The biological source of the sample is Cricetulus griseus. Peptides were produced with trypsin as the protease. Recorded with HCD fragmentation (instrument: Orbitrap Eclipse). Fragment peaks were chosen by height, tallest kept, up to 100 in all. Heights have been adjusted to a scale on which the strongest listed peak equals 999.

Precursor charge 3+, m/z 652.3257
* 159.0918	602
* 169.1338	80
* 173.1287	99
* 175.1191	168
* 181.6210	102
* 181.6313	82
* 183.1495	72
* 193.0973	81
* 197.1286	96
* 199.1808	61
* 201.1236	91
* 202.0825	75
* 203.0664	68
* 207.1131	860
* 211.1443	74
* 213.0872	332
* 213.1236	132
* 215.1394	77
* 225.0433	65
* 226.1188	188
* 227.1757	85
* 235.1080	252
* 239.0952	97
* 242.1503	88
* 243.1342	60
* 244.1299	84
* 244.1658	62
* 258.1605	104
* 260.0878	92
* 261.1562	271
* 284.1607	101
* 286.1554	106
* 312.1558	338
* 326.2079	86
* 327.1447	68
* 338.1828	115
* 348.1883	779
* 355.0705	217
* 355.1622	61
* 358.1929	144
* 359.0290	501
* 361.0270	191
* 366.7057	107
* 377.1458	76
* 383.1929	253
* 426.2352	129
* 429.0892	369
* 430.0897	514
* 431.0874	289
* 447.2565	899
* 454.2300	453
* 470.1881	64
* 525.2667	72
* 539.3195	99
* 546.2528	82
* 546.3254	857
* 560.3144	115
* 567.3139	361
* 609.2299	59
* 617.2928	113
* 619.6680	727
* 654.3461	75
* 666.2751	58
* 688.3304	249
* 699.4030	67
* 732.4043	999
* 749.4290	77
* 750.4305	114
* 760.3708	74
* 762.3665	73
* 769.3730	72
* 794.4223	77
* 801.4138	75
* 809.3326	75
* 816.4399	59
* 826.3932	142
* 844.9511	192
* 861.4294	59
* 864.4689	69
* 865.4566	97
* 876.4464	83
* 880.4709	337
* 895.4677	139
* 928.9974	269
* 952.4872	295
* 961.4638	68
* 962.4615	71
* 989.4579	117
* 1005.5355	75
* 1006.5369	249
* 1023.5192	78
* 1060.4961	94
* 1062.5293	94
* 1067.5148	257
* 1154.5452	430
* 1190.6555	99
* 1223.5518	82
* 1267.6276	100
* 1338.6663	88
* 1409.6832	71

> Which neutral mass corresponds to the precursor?
Neutral mass = 3 × (m/z − 1.00728) = 1953.955 Da.

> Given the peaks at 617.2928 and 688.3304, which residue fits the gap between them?
The distance between the peaks is 71.0376, which fits the residue mass of alanine (A), 71.0371.

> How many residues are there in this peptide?
Length: 18 residues.

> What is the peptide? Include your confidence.
AYPDVAALSDGYWVVSNK (prob. 99%)

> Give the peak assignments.
261.16 y2 +NK, 348.19 y3 +S, 447.26 y4 +V, 546.33 y5 +V, 732.40 y6 +W, 366.71 y6^2, 895.47 y7 +Y, 952.49 y8 +G, 1067.51 y9 +D, 1154.55 y10 +S, 1267.63 y11 +L, 1338.67 y12 +A, 235.11 b2 +AY, 546.25 b5 +PDV, 617.29 b6 +A, 688.33 b7 +A, 801.41 b8 +L, 1060.50 b11 +SDG, 1223.55 b12 +Y, 244.13 y2-NH3, 358.19 y6-NH3^2, 207.11 a2, 173.13 internal-LS-CO, 201.12 internal-LS, 202.08 internal-SN, 203.07 internal-SD, 213.09 internal-PD, 242.15 internal-VAA, 258.16 internal-WV-CO, 260.09 internal-SDG, 286.16 internal-WV, 312.16 internal-PDV, 383.19 internal-PDVA, 454.23 internal-PDVAA, 567.31 internal-PDVAAL, 159.09 imm W